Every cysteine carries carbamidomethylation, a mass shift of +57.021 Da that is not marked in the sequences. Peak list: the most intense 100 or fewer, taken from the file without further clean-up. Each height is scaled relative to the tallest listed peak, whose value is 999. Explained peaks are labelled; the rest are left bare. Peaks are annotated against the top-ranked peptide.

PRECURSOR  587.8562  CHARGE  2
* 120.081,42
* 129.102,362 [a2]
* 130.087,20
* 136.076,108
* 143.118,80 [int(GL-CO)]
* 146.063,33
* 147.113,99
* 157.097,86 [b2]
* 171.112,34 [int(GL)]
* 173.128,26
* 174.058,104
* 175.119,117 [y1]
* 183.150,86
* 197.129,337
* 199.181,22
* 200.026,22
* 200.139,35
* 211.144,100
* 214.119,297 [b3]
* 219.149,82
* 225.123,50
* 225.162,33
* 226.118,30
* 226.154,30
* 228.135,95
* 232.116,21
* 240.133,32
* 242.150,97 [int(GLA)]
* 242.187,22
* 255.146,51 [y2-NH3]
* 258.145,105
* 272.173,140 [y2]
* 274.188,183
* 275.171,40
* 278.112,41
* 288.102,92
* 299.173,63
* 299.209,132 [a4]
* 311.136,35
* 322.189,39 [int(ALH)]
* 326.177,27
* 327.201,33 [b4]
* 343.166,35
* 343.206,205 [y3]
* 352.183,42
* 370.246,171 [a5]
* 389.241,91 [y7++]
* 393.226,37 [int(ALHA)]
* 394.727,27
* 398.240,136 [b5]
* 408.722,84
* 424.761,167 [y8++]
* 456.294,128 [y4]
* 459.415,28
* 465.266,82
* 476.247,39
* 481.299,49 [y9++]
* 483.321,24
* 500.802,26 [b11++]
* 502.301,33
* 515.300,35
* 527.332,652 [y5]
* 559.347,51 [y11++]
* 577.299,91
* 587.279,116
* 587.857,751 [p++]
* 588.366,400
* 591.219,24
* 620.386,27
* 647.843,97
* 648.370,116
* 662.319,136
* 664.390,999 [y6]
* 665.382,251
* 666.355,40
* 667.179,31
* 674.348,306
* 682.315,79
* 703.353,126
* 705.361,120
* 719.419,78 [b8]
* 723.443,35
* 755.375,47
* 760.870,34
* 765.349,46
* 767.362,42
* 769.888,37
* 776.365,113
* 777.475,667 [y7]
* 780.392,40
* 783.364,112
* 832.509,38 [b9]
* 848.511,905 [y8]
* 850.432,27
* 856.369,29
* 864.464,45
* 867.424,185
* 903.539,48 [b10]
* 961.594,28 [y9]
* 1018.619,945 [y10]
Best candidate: GVGLALHALAPR (confidence 99%)
Elemental formula: C53H91N17O13 | Calculated mass: 1173.6982 Da | Precursor mass error: -0.3 ppm | Intensity explained: 60% | Taxon: Trichoplusia ni | Measured neutral mass: 1173.698 Da

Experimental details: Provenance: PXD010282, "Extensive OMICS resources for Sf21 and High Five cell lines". The study covers Spodoptera frugiperda and Trichoplusia ni. Proteins were proteolysed with trypsin. The peak lists were processed by MaxQuant, which moves fragments of known charge to their 1+ m/z.